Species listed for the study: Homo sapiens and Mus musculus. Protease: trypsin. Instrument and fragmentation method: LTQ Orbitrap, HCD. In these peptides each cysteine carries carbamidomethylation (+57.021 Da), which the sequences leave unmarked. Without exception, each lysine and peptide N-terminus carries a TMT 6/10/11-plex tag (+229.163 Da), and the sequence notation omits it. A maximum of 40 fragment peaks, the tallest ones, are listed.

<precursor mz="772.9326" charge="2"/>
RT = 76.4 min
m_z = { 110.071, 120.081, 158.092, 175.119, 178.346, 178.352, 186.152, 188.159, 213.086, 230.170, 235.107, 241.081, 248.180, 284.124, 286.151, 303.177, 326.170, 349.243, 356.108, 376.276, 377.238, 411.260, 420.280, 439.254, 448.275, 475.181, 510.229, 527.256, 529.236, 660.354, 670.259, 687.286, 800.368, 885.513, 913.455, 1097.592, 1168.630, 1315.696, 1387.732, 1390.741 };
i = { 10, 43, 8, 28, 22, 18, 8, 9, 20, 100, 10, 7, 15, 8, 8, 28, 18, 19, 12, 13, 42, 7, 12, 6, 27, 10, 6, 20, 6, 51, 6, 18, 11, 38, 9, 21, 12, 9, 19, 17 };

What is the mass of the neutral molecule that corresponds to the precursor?
Multiplying (m/z − 1.00728) by 2 gives a neutral mass of 1543.851 Da.

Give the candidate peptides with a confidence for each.
FAPDLILNEQR
Reliability: probable
Other candidates: FAPDLIINEQR (outside chance)
The sequence fits with Ile and with Leu.

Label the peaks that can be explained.
120.081 → imm. F
158.092 → y1-NH3+
175.119 → y1+
213.086 → int(PD)
230.170 → cleaved tag
284.124 → int(APD)
286.151 → y2-NH3+
303.177 → y2+
326.170 → int(PDL)
349.243 → a1+
377.238 → b1+
420.280 → a2+
439.254 → int(PDLI)
448.275 → b2+
529.236 → y4-NH3+
660.354 → b4+
885.513 → y7+
1097.592 → y9+
1168.630 → y10+

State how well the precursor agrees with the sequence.
The calculated value is m/z 772.9353, and the resulting error is -3.5 ppm.

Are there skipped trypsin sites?
The peptide contains none.